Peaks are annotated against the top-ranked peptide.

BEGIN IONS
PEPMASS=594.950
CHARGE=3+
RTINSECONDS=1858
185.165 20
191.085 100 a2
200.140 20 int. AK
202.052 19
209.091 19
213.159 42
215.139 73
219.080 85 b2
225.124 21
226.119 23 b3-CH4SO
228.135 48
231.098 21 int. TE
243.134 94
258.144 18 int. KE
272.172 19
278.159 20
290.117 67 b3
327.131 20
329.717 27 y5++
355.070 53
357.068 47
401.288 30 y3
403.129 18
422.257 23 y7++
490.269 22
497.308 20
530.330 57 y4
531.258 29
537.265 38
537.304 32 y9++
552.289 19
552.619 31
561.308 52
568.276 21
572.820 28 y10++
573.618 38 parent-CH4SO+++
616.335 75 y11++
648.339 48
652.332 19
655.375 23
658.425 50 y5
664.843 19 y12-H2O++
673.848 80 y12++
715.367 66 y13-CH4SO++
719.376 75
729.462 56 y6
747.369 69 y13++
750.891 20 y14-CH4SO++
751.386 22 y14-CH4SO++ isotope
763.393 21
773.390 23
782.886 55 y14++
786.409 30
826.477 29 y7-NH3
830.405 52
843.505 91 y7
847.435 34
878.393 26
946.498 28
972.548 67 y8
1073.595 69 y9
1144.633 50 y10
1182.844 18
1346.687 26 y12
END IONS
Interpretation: M(ox)AAM(ox)DSATENAKELIR
ID confidence: very strong
Chemical formula: C71H123N21O28S2
Monoisotopic mass: 1781.8288 Da
Protein: ATP synthase gamma chain (atpG, Q8KAW9)
Protein's organism: Chlorobaculum tepidum
Observed mass: 1781.828 Da
Order taken from the database: M1-A2, L14-R16
Probable second peptide in the scan: ELVQASPVM(ox)AK (2+, m/z 594.82): b2 243.13, y5 561.31, y6 648.34, y7 719.38, y8 847.44, y9 946.50

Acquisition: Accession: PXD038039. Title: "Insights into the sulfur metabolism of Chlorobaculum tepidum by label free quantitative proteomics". This sample is of Chlorobaculum tepidum TLS origin. Conditions of this sample: material: extracellular sulfur globules; time: 40 hours post incubation. The enzyme used for digestion was trypsin. Fragmentation mode: HCD.